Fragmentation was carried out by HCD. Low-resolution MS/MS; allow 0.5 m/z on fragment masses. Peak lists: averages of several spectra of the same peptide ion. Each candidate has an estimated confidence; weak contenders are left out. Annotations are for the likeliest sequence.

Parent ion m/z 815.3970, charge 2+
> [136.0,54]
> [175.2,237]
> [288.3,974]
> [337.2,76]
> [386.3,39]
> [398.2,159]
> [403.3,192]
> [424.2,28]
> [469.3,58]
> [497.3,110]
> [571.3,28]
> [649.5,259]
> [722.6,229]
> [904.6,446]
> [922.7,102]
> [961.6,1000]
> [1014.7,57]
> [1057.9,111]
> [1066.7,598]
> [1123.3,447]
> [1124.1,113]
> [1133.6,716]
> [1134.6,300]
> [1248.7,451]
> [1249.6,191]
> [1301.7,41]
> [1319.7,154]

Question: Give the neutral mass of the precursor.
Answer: 1628.779 Da, found by subtracting 1.00728 from the m/z and multiplying the difference by 2.

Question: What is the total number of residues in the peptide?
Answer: Residue count: 17.

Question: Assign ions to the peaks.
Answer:
175.2	y1 +R
288.3	y2 +L
403.3	y3 +D
649.5	y5 +FV
904.6	y8 +PSA
961.6	y9 +G
1133.6	y11 +GD
1248.7	y12 +D
1319.7	y13 +A
497.3	b6
386.3	y3-NH3
1301.7	y13-H2O
469.3	a6
1134.6	y11 iso1
1249.6	y12 iso1

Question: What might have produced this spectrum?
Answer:
1) VGGPADGDGPSAFVDLR, confident, 99%

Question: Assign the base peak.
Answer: m/z 961.6 is assigned as y9, that is, the last 9 residues (GPSAFVDLR), charge 1+.

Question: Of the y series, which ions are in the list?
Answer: y1, y2, y3, y5, y8, y9, y11, y12 and y13.

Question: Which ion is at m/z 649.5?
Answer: At m/z 649.5 the ion is y5, which denotes the last 5 residues (FVDLR), charge 1+.